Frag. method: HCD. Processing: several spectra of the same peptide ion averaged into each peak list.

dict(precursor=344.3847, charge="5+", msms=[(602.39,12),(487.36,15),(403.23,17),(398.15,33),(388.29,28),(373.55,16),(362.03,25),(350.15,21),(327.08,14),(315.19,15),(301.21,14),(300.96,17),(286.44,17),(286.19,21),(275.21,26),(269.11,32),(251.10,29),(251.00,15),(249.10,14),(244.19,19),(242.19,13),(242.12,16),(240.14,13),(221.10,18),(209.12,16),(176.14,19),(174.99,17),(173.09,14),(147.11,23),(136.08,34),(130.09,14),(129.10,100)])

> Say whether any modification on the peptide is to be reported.
No, nothing to report.

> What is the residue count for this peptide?
14 amino acid residues.

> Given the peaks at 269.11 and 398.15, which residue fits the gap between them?
The spacing comes out at 129.04. That corresponds to glutamate (E), residue mass 129.04.

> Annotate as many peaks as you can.
y1 (147.11); y2 (275.21); y3 (388.29); y4 (487.36); y4^2 (244.19); y5 (602.39); y10^3 (403.23); b2 (269.11); b3 (398.15); y1-H2O (129.10); y1-NH3 (130.09); b2-H2O (251.10); internal IK (242.19); immonium Y (136.08)

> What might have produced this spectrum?
1) MHELAEKNYDVIKK	99%

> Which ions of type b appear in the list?
b2 and b3.